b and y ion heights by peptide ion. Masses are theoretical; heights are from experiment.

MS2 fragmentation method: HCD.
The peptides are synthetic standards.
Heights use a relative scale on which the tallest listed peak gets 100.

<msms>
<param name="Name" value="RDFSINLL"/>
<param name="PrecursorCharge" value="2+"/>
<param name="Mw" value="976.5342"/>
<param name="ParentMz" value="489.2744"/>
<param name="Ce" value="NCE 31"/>
<Mz>132.102 245.186 272.135 419.204 423.727 506.236 619.320 733.363 846.447</Mz>
<relInt>13 9 2 2 1 34 28 100 12</relInt>
<ion>"y1" "y2" "b2" "b3" "b7++" "b4" "b5" "b6" "b7"</ion>
</msms>

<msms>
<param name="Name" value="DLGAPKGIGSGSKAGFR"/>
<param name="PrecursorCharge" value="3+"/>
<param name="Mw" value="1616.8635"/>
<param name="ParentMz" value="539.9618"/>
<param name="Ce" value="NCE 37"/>
<Mz>175.119 229.118 286.140 289.674 322.187 333.190 357.177 361.701 379.209 405.217 433.728 450.246 490.270 518.780 578.341 582.828 631.354 639.346 665.373 666.873 695.383 722.394 752.430 809.426 866.448 979.532 1036.553 1164.648 1261.701</Mz>
<relInt>20 61 100 7 3 4 9 6 26 6 17 68 6 40 14 50 96 4 10 6 28 17 2 14 58 10 56 6 1</relInt>
<ion>"y1" "b2" "b3" "y5++" "y2" "y6++" "b4" "y7++" "y3" "y8++" "y9++" "y4" "y10++" "y11++" "y5" "y12++" "y13++" "b7" "y6" "y14++" "y15++" "y7" "b8" "y8" "y9" "y10" "y11" "y12" "y13"</ion>
</msms>

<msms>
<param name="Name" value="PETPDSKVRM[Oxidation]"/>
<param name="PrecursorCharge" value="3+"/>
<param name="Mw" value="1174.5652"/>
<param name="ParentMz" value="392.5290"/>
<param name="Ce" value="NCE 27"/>
<Mz>166.053 227.103 275.163 318.679 322.154 328.150 376.192 421.223 424.718 475.242 539.763 540.230 549.318 636.350 751.377 848.429</Mz>
<relInt>6 26 7 100 6 30 3 39 45 30 12 28 4 7 3 10</relInt>
<ion>"y1" "b2" "y4++" "y5++" "y2" "b3" "y6++" "y3" "y7++" "y8++" "y9++" "b5" "y4" "y5" "y6" "y7"</ion>
</msms>

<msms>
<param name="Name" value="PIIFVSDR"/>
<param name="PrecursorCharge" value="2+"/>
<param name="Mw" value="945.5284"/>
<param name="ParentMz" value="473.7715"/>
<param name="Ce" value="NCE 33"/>
<Mz>175.119 211.144 290.146 324.228 377.178 471.297 476.246 623.315 736.399 849.483</Mz>
<relInt>20 59 1 9 9 2 17 57 100 18</relInt>
<ion>"y1" "b2" "y2" "b3" "y3" "b4" "y4" "y5" "y6" "y7"</ion>
</msms>

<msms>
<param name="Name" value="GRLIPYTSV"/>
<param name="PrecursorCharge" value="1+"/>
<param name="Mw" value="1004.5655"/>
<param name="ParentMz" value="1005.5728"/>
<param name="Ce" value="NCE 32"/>
<Mz>205.118 214.130 306.166 327.214 440.298 469.229 566.282 679.366 700.414 801.462 888.494</Mz>
<relInt>4 19 9 15 43 4 100 9 4 8 13</relInt>
<ion>"y2" "b2" "y3" "b3" "b4" "y4" "y5" "y6" "b6" "b7" "b8"</ion>
</msms>

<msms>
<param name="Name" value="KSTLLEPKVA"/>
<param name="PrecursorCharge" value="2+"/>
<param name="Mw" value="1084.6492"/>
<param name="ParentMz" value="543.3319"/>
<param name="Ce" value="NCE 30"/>
<Mz>189.123 216.134 317.182 317.218 385.245 414.271 430.266 449.274 498.808 656.398 672.393 769.445 870.529 897.540 957.562</Mz>
<relInt>48 15 5 10 2 81 11 13 100 14 95 17 15 44 30</relInt>
<ion>"y2" "b2" "b3" "y3" "y7++" "y4" "b4" "b8++" "b9++" "y6" "b6" "b7" "y8" "b8" "y9"</ion>
</msms>

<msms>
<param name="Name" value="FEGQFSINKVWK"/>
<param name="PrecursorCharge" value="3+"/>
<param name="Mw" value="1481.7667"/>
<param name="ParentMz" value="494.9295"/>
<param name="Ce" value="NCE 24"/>
<Mz>147.113 277.118 333.192 432.261 437.761 462.198 511.295 560.355 575.324 603.835 668.356 674.398 787.482 874.515 1021.583</Mz>
<relInt>3 19 4 2 2 1 9 1 2 100 36 6 3 6 6</relInt>
<ion>"y1" "b2" "y2" "y3" "y7++" "b4" "y8++" "y4" "y9++" "y10++" "y11++" "y5" "y6" "y7" "y8"</ion>
</msms>

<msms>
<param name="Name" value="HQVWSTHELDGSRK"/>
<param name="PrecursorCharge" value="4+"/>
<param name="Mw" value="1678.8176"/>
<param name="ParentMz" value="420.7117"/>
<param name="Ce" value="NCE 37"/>
<Mz>147.113 195.627 224.137 266.125 276.140 303.214 338.193 348.181 365.193 390.246 438.709 439.218 447.267 471.244 503.230 521.767 551.273 562.294 565.283 638.305 658.323 675.378 739.352 804.421 941.480 1129.560</Mz>
<relInt>39 16 35 100 6 8 2 14 61 14 10 6 92 37 8 6 10 39 12 4 16 53 6 51 8 2</relInt>
<ion>"y1" "y3++" "y4++" "b2" "b4++" "y2" "y6++" "y9+++" "b3" "y3" "b7++" "y11+++" "y4" "y8++" "b8++" "y9++" "b4" "y5" "y10++" "b5" "y11++" "y6" "b6" "y7" "y8" "y10"</ion>
</msms>

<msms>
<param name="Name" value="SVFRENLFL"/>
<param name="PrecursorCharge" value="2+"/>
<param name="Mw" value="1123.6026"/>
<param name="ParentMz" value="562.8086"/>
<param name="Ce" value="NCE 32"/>
<Mz>132.102 187.108 279.170 367.185 423.727 490.277 619.320 733.363 791.441 846.447 938.509 993.515</Mz>
<relInt>19 9 26 3 3 3 4 54 5 100 23 25</relInt>
<ion>"y1" "b2" "y2" "b6++" "b7++" "b4" "b5" "b6" "y6" "b7" "y7" "b8"</ion>
</msms>

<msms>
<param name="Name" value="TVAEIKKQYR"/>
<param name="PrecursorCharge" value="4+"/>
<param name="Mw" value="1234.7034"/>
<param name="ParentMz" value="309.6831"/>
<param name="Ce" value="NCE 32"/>
<Mz>175.119 201.123 297.672 338.182 361.719 418.261 466.241 482.782 518.301 594.336 722.431 835.515</Mz>
<relInt>42 7 4 20 24 10 40 5 10 100 49 10</relInt>
<ion>"y1" "b2" "y4++" "y2" "y5++" "y6++" "y3" "y7++" "y8++" "y4" "y5" "y6"</ion>
</msms>